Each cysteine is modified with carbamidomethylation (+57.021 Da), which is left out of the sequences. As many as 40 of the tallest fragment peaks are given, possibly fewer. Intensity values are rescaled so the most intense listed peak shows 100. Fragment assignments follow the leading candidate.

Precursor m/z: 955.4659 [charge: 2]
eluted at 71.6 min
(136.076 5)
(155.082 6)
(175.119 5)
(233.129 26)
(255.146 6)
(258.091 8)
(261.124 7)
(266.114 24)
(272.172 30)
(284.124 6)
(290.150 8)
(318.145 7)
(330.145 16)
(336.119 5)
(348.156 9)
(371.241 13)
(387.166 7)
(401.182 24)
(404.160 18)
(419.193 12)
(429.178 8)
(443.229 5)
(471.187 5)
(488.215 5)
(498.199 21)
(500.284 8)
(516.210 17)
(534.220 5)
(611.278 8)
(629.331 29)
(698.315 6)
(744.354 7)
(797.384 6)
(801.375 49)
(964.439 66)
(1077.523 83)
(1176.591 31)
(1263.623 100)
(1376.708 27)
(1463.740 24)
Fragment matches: 175.119 = y1 +R, 272.172 = y2 +P, 371.241 = y3 +V, 500.284 = y4 +E, 629.331 = y5 +E, 744.354 = y6 +D, 801.375 = y7 +G, 964.439 = y8 +Y, 1077.523 = y9 +L, 1176.591 = y10 +V, 1263.623 = y11 +S, 1376.708 = y12 +I, 1463.740 = y13 +S, 284.124 = b3 +EGP, 534.220 = b5 +YS, 255.146 = y2-NH3, 266.114 = b3-H2O, 429.178 = b4-H2O, 516.210 = b5-H2O, 155.082 = internal GP, 233.129 = internal PY-CO, 261.124 = internal PY, 318.145 = internal GPY, 330.145 = internal PYS-H2O, 336.119 = internal YGD, 348.156 = internal PYS, 136.076 = immonium Y
Possible peptides:
* EGPYSISVLYGDEEVPR, 99%
Molecular formula: C85H128N20O30
Monoisotopic mass: 1908.9105 Da
Precursor error: +3.5 ppm
Share of listed intensity explained: 82%
Source protein: Filamin-A (FLNA, P21333)
Position in protein: 1516-1532
Protein's organism: Homo sapiens
Neutral mass: 1908.917 Da

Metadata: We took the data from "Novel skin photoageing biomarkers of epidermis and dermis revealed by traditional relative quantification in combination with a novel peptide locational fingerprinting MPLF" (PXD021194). Taxon: Homo sapiens. enzyme=trypsin. Data acquired on Q Exactive.